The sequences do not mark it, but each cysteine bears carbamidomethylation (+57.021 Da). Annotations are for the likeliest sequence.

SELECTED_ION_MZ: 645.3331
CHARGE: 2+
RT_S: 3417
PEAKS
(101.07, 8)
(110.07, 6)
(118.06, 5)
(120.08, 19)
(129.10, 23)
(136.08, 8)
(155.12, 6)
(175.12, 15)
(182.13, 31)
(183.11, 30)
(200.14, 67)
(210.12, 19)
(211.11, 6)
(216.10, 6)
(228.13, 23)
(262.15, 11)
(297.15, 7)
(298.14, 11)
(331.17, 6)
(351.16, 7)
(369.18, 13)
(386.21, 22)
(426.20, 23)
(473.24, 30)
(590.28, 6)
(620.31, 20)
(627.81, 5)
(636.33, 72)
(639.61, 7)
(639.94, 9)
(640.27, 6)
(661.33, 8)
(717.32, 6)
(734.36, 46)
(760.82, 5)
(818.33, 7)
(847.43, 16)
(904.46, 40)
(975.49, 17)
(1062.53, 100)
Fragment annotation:
m/z 175.12: y1 +R
m/z 386.21: y3 +PN
m/z 473.24: y4 +S
m/z 620.31: y5 +F
m/z 734.36: y6 +N
m/z 847.43: y7 +L
m/z 975.49: y9 +AG
m/z 1062.53: y10 +S
m/z 228.13: b2 +QV
m/z 210.12: b2-H2O
m/z 211.11: b2-NH3
m/z 297.15: b3-H2O
m/z 298.14: b3-NH3
m/z 426.20: b5-NH3
m/z 101.07: a1
m/z 200.14: a2
m/z 636.33: prec-H2O(2+)
m/z 216.10: int SAG
m/z 120.08: imm(F)
Likeliest peptide: QVSAGLNFSPNR
Est. probability: 0.99
Lower-ranked matches: none
Modified residues: none; Precursor error: -0.6 ppm; Cleavages seen: 8 of 11; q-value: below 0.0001; Residues whose order the peaks leave open: Q1-V2, A4-G5, P10-N11

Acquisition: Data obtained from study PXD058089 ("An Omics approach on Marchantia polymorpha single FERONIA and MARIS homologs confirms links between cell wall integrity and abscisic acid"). The origin of the sample is Marchantia polymorpha. Digestion was done with trypsin. MS/MS on Q Exactive Plus, fragmentation by HCD.